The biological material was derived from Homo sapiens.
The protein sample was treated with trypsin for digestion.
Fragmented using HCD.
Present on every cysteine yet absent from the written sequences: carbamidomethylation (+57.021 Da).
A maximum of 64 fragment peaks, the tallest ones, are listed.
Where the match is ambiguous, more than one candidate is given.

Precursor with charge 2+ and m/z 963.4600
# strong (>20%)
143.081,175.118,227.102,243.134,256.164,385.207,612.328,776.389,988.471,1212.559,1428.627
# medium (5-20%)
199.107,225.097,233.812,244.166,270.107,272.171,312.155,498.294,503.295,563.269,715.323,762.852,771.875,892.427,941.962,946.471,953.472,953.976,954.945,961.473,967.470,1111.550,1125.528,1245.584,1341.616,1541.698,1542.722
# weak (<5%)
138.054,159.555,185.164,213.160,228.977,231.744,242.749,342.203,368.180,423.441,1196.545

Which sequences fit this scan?
(carb)-VLELSESHPDSGEQTVR
How sure: firm, 99%

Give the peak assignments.
175.118 -> y1 | 503.295 -> y4 | 776.389 -> y7 | 988.471 -> y9 | 1125.528 -> y10 | 563.269 -> y10++ | 1212.559 -> y11 | 1341.616 -> y12 | 1428.627 -> y13 | 1541.698 -> y14 | 892.427 -> y16++ | 143.081 -> b1 | 256.164 -> b2 | 385.207 -> b3 | 498.294 -> b4 | 762.852 -> y14-NH3++ | 954.945 -> precursor-NH3++ | 225.097 -> int(SH) | 243.134 -> int(LE)

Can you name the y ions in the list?
y1, y4, y7, y9, y10, y11, y12, y13, y14 and y16.

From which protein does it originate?
Platelet-derived growth factor receptor beta (PDGFRB, P09619), residues 419 to 435.

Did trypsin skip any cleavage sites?
The peptide contains none.